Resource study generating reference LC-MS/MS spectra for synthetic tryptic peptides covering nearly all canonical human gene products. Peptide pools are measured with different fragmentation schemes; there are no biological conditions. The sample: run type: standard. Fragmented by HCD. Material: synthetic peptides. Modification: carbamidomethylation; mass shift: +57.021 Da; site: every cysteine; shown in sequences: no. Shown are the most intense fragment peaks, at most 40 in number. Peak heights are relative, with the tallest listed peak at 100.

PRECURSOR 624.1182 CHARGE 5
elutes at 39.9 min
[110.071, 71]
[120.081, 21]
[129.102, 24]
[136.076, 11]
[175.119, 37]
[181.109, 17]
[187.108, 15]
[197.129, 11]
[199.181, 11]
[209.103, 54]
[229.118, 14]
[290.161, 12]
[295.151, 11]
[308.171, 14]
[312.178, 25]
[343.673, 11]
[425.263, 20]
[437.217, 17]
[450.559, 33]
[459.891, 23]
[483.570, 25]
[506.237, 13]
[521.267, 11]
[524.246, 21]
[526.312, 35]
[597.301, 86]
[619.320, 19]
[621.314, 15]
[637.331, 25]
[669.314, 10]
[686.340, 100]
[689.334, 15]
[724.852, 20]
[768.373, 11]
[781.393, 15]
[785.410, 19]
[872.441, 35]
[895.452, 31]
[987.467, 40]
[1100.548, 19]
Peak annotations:
686.340 y_5+
597.301 b_16+++
110.071 immonium H
209.103 b_2+
987.467 y_8+
175.119 y_1+
872.441 y_7+
526.312 y_4+
895.452 b_16++
312.178 y_2+
637.331 b_6+
483.570 b_13+++
459.891 b_12+++
524.246 b_5+
724.852 b_13++
425.263 y_3+
785.410 y_6+
619.320 b_6-H2O+
1100.548 y_9+
181.109 a_2+
437.217 b_4+
187.108 int SV
689.334 b_12++
781.393 b_14++
308.171 b_3+
229.118 int VE
506.237 b_5-H2O+
290.161 b_3-H2O+
768.373 b_7+
521.267 b_14+++
343.673 y_5++
295.151 y_2-NH3+
669.314 y_5-NH3+
Putative peptide: HAVESLMEKNTHALLDVQLDSVCTLHR (confidence 99%)
Modifications: only the fixed ones
Mass error: +0.1 ppm
Measured neutral mass: 3115.555 Da
Stretches of unproven order: H1-A2, E8-H12, L15-D16, V17-Q18